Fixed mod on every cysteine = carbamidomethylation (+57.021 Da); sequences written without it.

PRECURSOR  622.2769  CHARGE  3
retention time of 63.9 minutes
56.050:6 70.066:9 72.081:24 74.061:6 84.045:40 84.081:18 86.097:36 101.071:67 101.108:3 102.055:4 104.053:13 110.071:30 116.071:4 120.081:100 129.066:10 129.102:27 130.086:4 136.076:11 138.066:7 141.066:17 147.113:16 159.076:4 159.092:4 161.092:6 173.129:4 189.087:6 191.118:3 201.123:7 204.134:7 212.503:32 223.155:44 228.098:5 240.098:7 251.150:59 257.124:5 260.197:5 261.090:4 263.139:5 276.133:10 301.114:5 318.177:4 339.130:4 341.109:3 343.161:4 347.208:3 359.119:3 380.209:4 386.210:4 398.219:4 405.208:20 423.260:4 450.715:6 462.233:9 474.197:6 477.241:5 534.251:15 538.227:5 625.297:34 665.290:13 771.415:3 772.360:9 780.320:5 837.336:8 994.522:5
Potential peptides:
* KFADYFQQGDMESNGK	near certain, 99%
PTMs: none
Elemental formula: C81H117N21O28S
Bonds covered: 13 of 15
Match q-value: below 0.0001
Observed mass: 1863.809 Da
Stretches of unproven order: K1-A3
Assigned peaks:
  74.061 y1++
  84.045 Imm-E-H2O
  84.081 Imm-K-NH3
  101.071 Imm-Q
  101.108 a1
  102.055 Imm-E
  104.053 Imm-M
  120.081 Imm-F
  129.102 y1-H2O
  130.086 y1-NH3
  136.076 Imm-Y
  147.113 y1
  204.134 y2
  301.114 int(QGD)
  318.177 y3
  347.208 b3
  405.208 y4
  450.715 b7++
  462.233 b4
  474.197 y9-H2O++
  534.251 y5
  538.227 y10-H2O++
  625.297 b5
  665.290 y6
  772.360 b6
  780.320 y7
  837.336 y8

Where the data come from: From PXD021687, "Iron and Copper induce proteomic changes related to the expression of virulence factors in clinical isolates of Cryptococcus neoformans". Derived from Cryptococcus neoformans VNI. Conditions of this sample: strain: clinical isolate 2807 (VNI); material: cytoplasmic protein extract of yeast cells; medium: minimal medium. The protease here was trypsin. Instrument: Q Exactive HF.